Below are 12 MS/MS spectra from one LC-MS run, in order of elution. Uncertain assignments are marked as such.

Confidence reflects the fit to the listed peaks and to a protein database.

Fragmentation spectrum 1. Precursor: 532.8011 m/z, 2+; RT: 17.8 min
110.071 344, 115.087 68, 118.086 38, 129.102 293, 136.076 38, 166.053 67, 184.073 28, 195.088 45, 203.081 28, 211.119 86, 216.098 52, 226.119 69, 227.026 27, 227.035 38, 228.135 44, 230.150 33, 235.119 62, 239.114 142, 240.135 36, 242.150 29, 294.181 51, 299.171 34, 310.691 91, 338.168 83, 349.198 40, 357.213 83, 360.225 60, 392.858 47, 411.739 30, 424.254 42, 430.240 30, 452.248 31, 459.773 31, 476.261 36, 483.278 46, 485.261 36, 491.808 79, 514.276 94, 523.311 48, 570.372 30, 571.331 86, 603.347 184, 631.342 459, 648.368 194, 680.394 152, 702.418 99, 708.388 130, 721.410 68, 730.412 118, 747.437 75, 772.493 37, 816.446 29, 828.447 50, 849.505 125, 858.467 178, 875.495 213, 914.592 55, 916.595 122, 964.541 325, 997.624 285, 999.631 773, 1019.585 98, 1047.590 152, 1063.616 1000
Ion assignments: 357.21: y3 +PQL, 721.41: y6 +ARH, 849.51: y7 +K, 216.10: b2 +SQ, 571.33: b5 +KAR, 708.39: b6 +H, 242.15: y2-H2O, 476.26: y4-H2O, 680.39: a6, 110.07: imm. H
Sequence: SQKARHPQL
Confidence in the match: probable, 90%
Formula: C45H77N17O13 | Order not fixed by the main ion series: S1-Q2, A4-R5, P7-L9

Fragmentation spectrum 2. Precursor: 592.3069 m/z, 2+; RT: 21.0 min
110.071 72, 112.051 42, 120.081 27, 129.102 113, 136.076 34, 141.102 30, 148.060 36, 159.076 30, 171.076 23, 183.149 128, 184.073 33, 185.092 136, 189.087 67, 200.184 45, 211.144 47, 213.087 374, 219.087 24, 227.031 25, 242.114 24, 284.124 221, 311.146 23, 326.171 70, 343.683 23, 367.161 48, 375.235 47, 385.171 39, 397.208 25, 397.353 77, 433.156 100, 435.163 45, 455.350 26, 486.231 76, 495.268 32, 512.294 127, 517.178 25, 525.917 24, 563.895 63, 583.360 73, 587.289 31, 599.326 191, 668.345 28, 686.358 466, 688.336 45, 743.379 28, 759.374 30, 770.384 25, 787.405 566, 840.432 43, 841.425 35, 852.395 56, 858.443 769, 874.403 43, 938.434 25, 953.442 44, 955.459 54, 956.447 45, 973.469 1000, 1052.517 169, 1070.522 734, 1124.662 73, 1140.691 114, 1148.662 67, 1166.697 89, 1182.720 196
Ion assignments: 375.24: y3 +RTV, 512.29: y4 +H, 599.33: y5 +S, 686.36: y6 +S, 343.68: y6++, 787.41: y7 +T, 858.44: y8 +A, 973.47: y9 +D, 1070.52: y10 +P, 211.14: b2 +LP, 326.17: b3 +D, 397.21: b4 +A, 495.27: y4-NH3, 668.35: y6-H2O, 770.38: y7-NH3, 840.43: y8-H2O, 955.46: y9-H2O, 956.45: y9-NH3, 1052.52: y10-H2O, 183.15: a2, 171.08: TS-H2O internal, 185.09: PD-CO internal, 189.09: TS internal, 213.09: PD internal, 284.12: PDA internal, 385.17: PDAT internal, 110.07: imm. H
Sequence: LPDATSSHRTV
Confidence in the match: confident, 99%
Formula: C49H82N16O18 | Order not fixed by the main ion series: R9-V11

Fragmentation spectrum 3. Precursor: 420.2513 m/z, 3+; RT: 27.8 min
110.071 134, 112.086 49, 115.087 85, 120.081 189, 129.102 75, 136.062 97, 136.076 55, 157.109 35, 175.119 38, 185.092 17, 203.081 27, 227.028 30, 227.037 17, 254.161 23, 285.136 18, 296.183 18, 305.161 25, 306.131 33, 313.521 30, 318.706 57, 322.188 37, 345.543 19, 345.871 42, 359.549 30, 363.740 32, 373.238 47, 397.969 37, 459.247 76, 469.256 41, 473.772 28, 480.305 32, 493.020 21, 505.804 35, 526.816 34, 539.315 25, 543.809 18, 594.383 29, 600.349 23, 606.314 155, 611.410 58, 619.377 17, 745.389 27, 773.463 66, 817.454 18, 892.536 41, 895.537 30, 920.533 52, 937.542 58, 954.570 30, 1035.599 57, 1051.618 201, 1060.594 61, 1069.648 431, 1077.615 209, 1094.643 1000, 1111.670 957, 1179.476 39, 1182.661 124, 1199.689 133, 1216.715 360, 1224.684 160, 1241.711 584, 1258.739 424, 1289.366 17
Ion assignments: 322.19: y2 +RF, 469.26: y3 +F, 606.31: y4 +H, 473.77: y7++ +IAR, 157.11: b2++ +RR, 305.16: y2-NH3, 745.39: y5-NH3, 296.18: b2-NH3, 480.31: b4-NH3, 318.71: b5-NH3++, 773.46: b6-NH3, 920.53: b7-NH3, 1258.74: p, 110.07: imm. H, 112.09: imm. R-NH3, 120.08: imm. F
Sequence: RRIARHFRF
Confidence in the match: probable, 90%
Formula: C57H91N23O10 | Order not fixed by the main ion series: I3-R5, R8-F9

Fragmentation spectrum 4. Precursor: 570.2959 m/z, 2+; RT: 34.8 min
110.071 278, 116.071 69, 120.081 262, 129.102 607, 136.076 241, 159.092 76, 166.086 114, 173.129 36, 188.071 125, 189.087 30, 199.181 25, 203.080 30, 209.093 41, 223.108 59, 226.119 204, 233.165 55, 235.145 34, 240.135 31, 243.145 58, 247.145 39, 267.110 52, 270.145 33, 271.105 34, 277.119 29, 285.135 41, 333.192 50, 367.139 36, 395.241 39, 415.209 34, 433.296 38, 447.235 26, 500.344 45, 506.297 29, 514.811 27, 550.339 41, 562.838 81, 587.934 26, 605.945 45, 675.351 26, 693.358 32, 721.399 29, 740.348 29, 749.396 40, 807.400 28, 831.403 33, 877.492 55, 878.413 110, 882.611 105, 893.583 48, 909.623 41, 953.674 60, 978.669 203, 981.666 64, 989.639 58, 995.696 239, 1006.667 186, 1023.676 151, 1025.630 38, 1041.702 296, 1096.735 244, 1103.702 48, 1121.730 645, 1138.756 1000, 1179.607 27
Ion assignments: 333.19: y2 +KW, 447.24: y3 +N, 693.36: b6, 807.40: b7 +N, 831.40: y7-NH3, 675.35: b6-H2O, 136.08: imm. Y, 159.09: imm. W
Sequence: KYNSSINKW
Confidence in the match: probable, 90%
Formula: C52H78N14O15 | Order not fixed by the main ion series: K1-I6, K8-W9

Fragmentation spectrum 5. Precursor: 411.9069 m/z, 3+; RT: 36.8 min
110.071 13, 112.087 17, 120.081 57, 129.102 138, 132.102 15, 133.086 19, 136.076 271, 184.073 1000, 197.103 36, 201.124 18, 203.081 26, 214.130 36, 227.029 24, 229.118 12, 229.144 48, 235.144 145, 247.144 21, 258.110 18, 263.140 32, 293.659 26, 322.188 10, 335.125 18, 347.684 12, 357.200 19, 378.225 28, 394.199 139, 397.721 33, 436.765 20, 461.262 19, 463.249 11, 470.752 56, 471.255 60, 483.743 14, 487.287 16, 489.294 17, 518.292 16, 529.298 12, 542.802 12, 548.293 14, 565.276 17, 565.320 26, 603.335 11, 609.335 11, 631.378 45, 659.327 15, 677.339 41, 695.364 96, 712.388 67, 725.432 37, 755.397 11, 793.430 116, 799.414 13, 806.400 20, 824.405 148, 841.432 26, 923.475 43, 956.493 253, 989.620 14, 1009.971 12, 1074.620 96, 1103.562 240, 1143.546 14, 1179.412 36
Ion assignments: 132.10: y1 +L, 518.29: y4 +RET, 631.38: y5 +L, 214.13: b2 +GR, 489.29: b4 +FK, 603.34: b5 +N, 436.77: b7++ +LR, 197.10: b2-NH3, 293.66: b5-NH3++, 542.80: b9-H2O++, 112.09: imm. R-NH3, 120.08: imm. F
Sequence: GRFKNLRETL
Confidence in the match: probable, 90%
Formula: C54H92N18O15 | Order not fixed by the main ion series: G1-R2, F3-K4, E8-T9

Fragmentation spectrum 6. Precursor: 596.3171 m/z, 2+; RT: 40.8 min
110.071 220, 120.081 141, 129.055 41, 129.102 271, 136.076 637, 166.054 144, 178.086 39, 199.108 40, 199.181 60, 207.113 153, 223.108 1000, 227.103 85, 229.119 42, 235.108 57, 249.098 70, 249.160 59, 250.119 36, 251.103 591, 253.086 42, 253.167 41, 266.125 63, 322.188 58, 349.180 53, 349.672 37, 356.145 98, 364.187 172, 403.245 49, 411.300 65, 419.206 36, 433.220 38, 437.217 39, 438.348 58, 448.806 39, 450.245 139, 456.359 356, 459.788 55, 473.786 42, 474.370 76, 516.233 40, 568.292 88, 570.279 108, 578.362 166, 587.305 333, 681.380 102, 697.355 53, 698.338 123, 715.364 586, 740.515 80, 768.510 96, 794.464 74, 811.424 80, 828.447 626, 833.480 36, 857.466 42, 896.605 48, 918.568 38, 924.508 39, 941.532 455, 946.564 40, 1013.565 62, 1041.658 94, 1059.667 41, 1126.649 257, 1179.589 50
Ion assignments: 322.19: y2 +RF, 450.25: y3 +Q, 587.31: y4 +H, 715.36: y5 +Q, 828.45: y6 +I, 941.53: y7 +L, 251.10: b2 +SY, 364.19: b3 +L, 433.22: y3-NH3, 570.28: y4-NH3, 698.34: y5-NH3, 349.67: y5-NH3++, 811.42: y6-NH3, 924.51: y7-NH3, 223.11: a2, 266.13: QH internal, 110.07: imm. H, 120.08: imm. F, 136.08: imm. Y
Sequence: SYLIQHQRF
Confidence in the match: confident, 99%
Formula: C55H82N16O14 | Order not fixed by the main ion series: S1-Y2, R8-F9

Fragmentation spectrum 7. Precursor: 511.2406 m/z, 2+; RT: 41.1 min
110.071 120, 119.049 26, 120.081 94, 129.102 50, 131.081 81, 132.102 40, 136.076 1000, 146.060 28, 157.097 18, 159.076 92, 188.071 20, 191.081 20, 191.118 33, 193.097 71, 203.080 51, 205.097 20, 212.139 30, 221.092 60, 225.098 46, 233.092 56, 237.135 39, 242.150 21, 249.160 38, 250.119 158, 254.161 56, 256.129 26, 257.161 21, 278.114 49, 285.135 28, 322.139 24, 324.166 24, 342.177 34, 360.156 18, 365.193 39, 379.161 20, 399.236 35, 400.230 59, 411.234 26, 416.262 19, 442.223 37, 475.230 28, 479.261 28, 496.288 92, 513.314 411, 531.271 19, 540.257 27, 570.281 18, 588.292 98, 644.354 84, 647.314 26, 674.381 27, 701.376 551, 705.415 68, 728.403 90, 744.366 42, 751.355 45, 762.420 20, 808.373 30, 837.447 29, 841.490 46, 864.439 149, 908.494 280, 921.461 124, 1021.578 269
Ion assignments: 342.18: y3 +HSV, 647.31: y6 +SAF, 744.37: y7 +P, 278.11: b2 +NY, 324.17: y3-H2O, 250.12: a2, 256.13: PSA internal, 540.26: PSAFH internal, 110.07: imm. H, 120.08: imm. F, 136.08: imm. Y
Sequence: NYPSAFHSV
Confidence in the match: likely, 80%

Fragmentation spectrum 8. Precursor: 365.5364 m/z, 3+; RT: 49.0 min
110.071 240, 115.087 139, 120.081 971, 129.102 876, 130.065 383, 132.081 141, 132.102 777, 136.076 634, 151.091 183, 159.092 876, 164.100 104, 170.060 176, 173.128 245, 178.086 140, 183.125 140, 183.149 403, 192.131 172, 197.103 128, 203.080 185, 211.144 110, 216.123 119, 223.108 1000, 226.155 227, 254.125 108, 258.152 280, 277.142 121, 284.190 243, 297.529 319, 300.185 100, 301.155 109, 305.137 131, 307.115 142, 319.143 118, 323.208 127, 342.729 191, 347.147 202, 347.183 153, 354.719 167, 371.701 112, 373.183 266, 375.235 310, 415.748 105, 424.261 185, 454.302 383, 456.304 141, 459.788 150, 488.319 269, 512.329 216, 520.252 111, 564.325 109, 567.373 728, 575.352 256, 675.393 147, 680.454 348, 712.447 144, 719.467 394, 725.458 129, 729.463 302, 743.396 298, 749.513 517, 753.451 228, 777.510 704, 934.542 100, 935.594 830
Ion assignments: 132.10: y1 +L, 375.24: y3 +RS, 488.32: y4 +I, 575.35: y5 +S, 373.18: b3 +TRD, 520.25: b4 +F, 120.08: imm. F
Sequence: TRDFSIRSL
Confidence in the match: confident, 99%
Formula: C47H79N15O15 | Order not fixed by the main ion series: T1-D3, R7-S8

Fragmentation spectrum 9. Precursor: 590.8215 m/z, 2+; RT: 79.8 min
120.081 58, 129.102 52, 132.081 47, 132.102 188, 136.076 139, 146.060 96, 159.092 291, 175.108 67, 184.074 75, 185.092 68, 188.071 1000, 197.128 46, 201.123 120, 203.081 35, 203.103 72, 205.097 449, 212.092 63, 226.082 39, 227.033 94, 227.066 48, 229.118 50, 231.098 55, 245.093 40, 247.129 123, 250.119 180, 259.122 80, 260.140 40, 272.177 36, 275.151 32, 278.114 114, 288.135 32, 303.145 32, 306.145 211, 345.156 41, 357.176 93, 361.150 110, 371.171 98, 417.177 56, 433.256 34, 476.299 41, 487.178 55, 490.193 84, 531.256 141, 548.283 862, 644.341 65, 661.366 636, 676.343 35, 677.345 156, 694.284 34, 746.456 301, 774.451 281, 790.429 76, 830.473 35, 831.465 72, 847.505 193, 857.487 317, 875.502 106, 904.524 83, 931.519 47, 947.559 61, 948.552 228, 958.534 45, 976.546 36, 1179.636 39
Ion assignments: 205.10: y1 +W, 306.15: y2 +T, 433.26: b3 +RYL, 548.28: b4 +D, 661.37: b5 +L, 774.45: b6 +L, 875.50: b7 +T, 976.55: b8 +T, 288.14: y2-H2O, 303.15: b2-NH3, 531.26: b4-NH3, 644.34: b5-NH3, 857.49: b7-H2O, 958.53: b8-H2O, 746.46: a6, 847.51: a7, 948.55: a8, 175.11: TT-CO internal, 185.09: TT-H2O internal, 201.12: LD-CO internal, 203.10: TT internal, 229.12: LD internal, 136.08: imm. Y, 159.09: imm. W
Sequence: RYLDLLTTW
Confidence in the match: confident, 99%
Formula: C56H85N13O15 | Order not fixed by the main ion series: R1-L3

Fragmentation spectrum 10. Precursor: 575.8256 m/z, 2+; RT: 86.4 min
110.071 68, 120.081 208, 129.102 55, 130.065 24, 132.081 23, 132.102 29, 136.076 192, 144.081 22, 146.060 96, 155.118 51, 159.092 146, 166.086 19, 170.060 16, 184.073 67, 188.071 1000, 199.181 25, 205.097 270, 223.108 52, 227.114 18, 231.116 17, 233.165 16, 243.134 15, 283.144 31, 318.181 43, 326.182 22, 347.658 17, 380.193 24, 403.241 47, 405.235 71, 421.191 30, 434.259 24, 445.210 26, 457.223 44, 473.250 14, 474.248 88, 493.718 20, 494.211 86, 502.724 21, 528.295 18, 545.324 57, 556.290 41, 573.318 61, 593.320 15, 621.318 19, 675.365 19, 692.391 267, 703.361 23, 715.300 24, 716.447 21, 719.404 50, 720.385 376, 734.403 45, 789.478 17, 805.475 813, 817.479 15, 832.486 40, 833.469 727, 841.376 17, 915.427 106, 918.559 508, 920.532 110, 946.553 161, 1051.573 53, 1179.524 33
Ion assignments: 205.10: y1 +W, 318.18: y2 +I, 920.53: y7, 1051.57: y8 +M, 231.12: b2 +VM, 474.25: b4 +SR, 573.32: b5 +V, 720.39: b6 +F, 833.47: b7 +L, 946.55: b8 +I, 457.22: b4-NH3, 556.29: b5-NH3, 703.36: b6-NH3, 545.32: a5, 692.39: a6, 805.48: a7, 918.56: a8, 120.08: imm. F, 159.09: imm. W
Sequence: VMSRVFLIW
Confidence in the match: confident, 99%
Formula: C56H87N13O11S | Order not fixed by the main ion series: S3-R4

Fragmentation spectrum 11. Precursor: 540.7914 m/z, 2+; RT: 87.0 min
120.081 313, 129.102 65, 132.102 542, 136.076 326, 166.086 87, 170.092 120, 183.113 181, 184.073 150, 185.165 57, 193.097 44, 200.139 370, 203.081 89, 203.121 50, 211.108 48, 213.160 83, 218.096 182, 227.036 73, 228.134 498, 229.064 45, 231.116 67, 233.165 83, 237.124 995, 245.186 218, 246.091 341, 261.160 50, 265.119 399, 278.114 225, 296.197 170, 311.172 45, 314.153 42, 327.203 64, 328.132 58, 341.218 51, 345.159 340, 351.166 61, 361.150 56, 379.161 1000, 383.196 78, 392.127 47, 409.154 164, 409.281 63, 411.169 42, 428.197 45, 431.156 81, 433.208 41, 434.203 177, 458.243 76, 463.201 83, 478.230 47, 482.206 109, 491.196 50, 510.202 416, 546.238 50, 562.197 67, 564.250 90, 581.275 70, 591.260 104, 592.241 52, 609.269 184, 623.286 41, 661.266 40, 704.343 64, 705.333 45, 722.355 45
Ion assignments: 132.10: y1 +L, 245.19: y2 +L, 265.12: b2 +TY, 379.16: b3 +N, 510.20: b4 +M, 609.27: b5 +V, 722.36: b6 +L, 341.22: y3-H2O, 361.15: b3-H2O, 591.26: b5-H2O, 592.24: b5-NH3, 704.34: b6-H2O, 705.33: b6-NH3, 237.12: a2, 351.17: a3, 482.21: a4, 581.28: a5, 185.17: VL-CO internal, 200.14: LN-CO internal, 203.12: MV-CO internal, 213.16: VL internal, 218.10: NM-CO internal, 228.13: LN internal, 231.12: MV internal, 246.09: NM internal, 278.11: YN internal, 327.20: VLN internal, 345.16: NMV internal, 409.15: YNM internal, 458.24: NMVL internal, 136.08: imm. Y
Sequence: TYNMVLNLL
Confidence in the match: confident, 99%
Formula: C49H81N11O14S | Order not fixed by the main ion series: T1-Y2

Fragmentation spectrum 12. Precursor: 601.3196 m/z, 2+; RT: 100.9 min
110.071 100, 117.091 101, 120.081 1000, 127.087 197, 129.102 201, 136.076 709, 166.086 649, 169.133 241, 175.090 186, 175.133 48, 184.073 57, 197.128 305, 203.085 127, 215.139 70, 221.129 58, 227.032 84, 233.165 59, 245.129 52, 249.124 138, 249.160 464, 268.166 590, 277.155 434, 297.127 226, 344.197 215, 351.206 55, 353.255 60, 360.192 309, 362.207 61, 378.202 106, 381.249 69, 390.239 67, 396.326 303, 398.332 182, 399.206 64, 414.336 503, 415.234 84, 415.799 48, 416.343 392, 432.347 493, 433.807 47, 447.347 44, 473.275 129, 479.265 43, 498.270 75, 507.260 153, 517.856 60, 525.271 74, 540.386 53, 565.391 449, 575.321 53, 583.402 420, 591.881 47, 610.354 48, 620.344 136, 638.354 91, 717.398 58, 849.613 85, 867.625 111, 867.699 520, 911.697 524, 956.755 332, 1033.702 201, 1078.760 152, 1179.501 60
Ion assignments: 166.09: y1 +F, 297.13: y2 +M, 277.16: b2 +IY, 390.24: b3 +L, 638.35: b5 +TF, 473.28: b4-H2O, 620.34: b5-H2O, 717.40: b6-H2O, 249.16: a2, 268.17: PVA internal, 344.20: FPV internal, 360.19: YLT-H2O internal, 362.21: LTF internal, 378.20: YLT internal, 399.21: PVAM internal, 415.23: FPVA internal, 525.27: YLTF internal, 120.08: imm. F, 136.08: imm. Y
Sequence: IYLTFPVAMF
Confidence in the match: confident, 99%
Formula: C61H88N10O13S | Order not fixed by the main ion series: I1-Y2, T4-F5, P6-A8

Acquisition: The analysed material came from Homo sapiens. Recorded for this sample: material: lung tumor tissue; clinical group: non-small cell lung carcinoma; extract: MHC class I immunoprecipitation (W6/32), eluted peptides. The experiment did not involve protease digestion of the sample. Instrument of acquisition: orbitrap.